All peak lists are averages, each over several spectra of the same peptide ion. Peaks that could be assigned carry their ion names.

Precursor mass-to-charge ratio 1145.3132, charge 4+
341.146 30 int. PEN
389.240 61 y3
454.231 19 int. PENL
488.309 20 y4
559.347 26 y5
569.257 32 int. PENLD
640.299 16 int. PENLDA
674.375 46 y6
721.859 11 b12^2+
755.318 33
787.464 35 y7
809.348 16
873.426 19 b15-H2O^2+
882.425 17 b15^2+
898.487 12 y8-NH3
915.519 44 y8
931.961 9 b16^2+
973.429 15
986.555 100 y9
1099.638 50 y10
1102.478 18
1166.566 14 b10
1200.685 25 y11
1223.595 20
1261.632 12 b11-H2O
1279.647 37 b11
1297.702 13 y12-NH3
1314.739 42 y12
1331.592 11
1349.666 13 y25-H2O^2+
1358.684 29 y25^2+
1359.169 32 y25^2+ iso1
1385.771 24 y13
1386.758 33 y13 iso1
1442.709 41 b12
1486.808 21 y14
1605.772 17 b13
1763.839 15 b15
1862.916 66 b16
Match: WSDVVIHNNTLYYTGVPENLDADAFEQTANTLAQIDAVLEK
Est. probability: 0.90
Elemental formula: C204H309N51O69 | Calculated monoisotopic mass: 4577.2238 Da | From protein: RutC family protein YoaB (yoaB, P0AEB7) | Stretches of unproven order: W1-T10, T14-G15, P17-Q27, L39-K41

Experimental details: Sample: Escherichia coli. The peptide ions were fragmented by HCD.